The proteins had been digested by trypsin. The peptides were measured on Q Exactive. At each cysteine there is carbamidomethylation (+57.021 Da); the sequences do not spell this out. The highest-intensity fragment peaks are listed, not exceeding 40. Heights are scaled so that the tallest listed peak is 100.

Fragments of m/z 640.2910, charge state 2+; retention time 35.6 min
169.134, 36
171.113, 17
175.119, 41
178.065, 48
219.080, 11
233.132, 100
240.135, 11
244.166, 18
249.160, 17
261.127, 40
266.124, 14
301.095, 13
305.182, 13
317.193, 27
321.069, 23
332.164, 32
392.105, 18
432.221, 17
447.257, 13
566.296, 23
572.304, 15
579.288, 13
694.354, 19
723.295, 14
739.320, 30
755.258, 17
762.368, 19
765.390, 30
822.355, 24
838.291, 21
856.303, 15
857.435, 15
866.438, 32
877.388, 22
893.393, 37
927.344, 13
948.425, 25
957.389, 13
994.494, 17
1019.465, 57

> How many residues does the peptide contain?
A total of 13 residues.

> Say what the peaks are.
305.182 = y3; 447.257 = y5; 762.368 = y8; 877.388 = y9; 948.425 = y10; 1019.465 = y11; 261.127 = b2; 332.164 = b3; 233.132 = a2

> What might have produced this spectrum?
M(+15.99)IAADAEDAASAK
Reliability: 0.90
Lower-ranked matches: none